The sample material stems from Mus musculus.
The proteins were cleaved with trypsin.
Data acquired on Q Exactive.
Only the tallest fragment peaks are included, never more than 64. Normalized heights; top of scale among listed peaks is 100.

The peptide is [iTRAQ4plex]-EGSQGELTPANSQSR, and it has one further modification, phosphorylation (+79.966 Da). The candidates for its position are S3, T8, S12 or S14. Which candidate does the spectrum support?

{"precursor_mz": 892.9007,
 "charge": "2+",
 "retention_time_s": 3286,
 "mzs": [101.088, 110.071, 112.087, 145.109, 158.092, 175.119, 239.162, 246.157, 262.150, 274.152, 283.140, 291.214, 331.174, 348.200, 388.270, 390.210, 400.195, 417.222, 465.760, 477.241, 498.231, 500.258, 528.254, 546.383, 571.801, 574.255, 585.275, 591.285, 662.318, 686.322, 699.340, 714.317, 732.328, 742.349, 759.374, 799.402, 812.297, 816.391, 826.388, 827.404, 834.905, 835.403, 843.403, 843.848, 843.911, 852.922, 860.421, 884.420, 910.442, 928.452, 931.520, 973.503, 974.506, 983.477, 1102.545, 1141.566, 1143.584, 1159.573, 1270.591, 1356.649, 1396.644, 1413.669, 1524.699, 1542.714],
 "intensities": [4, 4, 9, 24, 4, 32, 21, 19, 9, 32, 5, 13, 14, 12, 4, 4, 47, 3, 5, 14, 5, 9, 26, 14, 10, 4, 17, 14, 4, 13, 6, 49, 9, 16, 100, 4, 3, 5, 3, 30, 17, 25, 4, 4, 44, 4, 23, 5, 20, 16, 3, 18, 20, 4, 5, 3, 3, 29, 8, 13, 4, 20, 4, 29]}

Modified at S3: [iTRAQ4plex]-EGS[Phospho]QGELTPANSQSR. Putting the modification on S3 matches y8 at 860.421, y9 at 973.503 and y11 at 1159.573; putting it on T8 does not. The site that agrees with y7 at 759.374, y8 at 860.421 and y11 at 1159.573 is S3 and not S12. Localization to S3 is in line with y7 at 759.374, y8 at 860.421 and y11 at 1159.573; localization to S14 is not.

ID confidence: 0.99
Annotation: 175.119 is y1 | 262.150 is y2 | 390.210 is y3 | 477.241 is y4 | 591.285 is y5 | 662.318 is y6 | 759.374 is y7 | 860.421 is y8 | 973.503 is y9 | 1102.545 is y10 | 1159.573 is y11 | 274.152 is b1 | 331.174 is b2 | 812.297 is b6 | 158.092 is y1-NH3 | 574.255 is y5-NH3 | 742.349 is y7-NH3 | 843.403 is y8-NH3 | 1141.566 is y11-H2O | 1270.591 is y12-NH3 | 1356.649 is y13-H3PO4 | 1413.669 is y14-H3PO4 | 400.195 is b3-H3PO4 | 528.254 is b4-H3PO4 | 585.275 is b5-H3PO4 | 714.317 is b6-H3PO4 | 827.404 is b7-H3PO4 | 928.452 is b8-H3PO4 | 246.157 is a1 | 843.911 is p-H3PO4^2+ | 283.140 is internal-PAN | 498.231 is internal-PANSQ | 112.087 is Imm-R-NH3 | 145.109 is whole tag | 974.506 is y9 M+1